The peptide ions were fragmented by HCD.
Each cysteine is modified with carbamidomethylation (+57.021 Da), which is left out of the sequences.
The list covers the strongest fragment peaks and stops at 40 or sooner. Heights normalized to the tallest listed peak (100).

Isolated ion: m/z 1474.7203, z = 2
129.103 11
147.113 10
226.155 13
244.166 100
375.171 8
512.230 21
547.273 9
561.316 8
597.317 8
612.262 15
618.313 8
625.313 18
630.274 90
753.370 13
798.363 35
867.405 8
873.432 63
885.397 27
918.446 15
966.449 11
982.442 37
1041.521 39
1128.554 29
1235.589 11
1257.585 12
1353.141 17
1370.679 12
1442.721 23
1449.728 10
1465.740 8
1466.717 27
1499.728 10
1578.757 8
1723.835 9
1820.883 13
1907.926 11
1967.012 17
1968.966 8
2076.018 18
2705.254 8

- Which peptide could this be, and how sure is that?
    M[+15.9949]QVHIQNDGPVTIELESPAPGTATSDPK [confident]

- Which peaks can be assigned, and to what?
  129.103	y1-18
147.113	y1
226.155	y2-18
244.166	y2
375.171	b3
512.230	b4
547.273	y5
561.316	b5-64
597.317	a5
618.313	y6
625.313	b5
753.370	b6
867.405	b7
873.432	y9
918.446	b8-64
982.442	b8
1041.521	y11
1128.554	y12
1235.589	b11
1257.585	y13
1353.141	b26^2
1370.679	y14
1442.721	precursor-64^2
1449.728	b13
1499.728	y15
1578.757	b14
1820.883	b16
1907.926	b17
1967.012	y20
2076.018	b19
2705.254	b26

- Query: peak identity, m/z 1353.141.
  The peak at m/z 1353.141 is the ion b26^2, which here means the first 26 residues (MQVHIQNDGPVTIELESPAPGTATSD), charge 2+.

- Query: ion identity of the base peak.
  The peak at m/z 244.166 comes from y2, that is, the last 2 residues (PK), charge 1+.

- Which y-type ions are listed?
  y1, y2, y5, y6, y9, y11, y12, y13, y14, y15 and y20.

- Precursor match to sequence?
  The calculated m/z comes out at 1474.7189, for an error of +0.9 ppm.